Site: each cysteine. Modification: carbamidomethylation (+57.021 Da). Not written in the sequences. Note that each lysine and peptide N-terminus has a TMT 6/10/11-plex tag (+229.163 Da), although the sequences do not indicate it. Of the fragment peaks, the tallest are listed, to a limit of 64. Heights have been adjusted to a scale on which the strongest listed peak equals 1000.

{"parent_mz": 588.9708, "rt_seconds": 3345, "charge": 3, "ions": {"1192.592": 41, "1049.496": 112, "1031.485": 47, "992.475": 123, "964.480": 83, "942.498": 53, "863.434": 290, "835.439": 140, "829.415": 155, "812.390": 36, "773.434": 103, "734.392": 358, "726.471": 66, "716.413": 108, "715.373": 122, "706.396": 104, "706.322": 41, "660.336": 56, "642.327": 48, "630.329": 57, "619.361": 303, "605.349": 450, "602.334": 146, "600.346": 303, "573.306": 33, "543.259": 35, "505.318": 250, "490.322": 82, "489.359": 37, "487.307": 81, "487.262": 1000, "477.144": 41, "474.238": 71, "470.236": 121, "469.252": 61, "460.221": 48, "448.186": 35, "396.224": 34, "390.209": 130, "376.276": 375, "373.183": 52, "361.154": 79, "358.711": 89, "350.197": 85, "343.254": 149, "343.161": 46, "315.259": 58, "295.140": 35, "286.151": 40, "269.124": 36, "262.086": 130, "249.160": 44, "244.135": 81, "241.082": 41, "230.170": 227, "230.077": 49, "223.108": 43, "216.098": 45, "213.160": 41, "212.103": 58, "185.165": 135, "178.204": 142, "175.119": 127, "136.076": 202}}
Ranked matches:
* LFDEEEGPNEK (0.99)
Chemical formula: C72[13C]8H123N15[15N]2O27; Monoisotopic mass: 1763.8983 Da; Precursor error: -4.4 ppm; Matched intensity: 49%; Cleavages seen: 10 of 10; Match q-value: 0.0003; Protein match: 17S U2 SnRNP complex component HTATSF1 (Htatsf1, Q8BGC0); Protein positions: 709-719; Protein's organism: Mus musculus; Neutral mass: 1763.891 Da; Order taken from the database: none
Peak labels: [(376.276, "y1"), (505.318, "y2"), (619.361, "y3"), (716.413, "y4"), (358.711, "y4^2"), (773.434, "y5"), (343.254, "b1"), (490.322, "b2"), (605.349, "b3"), (734.392, "b4"), (863.434, "b5"), (992.475, "b6"), (1049.496, "b7"), (487.307, "y2-H2O"), (602.334, "y3-NH3"), (350.197, "y4-NH3^2"), (1031.485, "b7-H2O"), (315.259, "a1"), (706.396, "a4"), (835.439, "a5"), (964.480, "a6"), (212.103, "PN internal"), (269.124, "GPN internal"), (230.170, "tag ion")]

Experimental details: The biological material was derived from Mus musculus. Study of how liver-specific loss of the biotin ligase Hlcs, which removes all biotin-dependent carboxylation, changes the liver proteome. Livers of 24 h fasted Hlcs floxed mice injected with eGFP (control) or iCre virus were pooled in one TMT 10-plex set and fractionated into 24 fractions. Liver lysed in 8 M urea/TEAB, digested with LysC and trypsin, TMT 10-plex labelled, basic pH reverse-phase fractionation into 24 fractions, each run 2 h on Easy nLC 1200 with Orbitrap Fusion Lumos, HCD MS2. Sample details: run type: fraction series; material: liver; genotype: Hlcs floxed; time: 24 h fasted; tmt mix: eGFP-injected control and iCre-injected Hlcs liver knockout; fraction: 17. Cleavage enzyme: trypsin. Mass spectrometer: Orbitrap Fusion Lumos. Fragmentation method: HCD.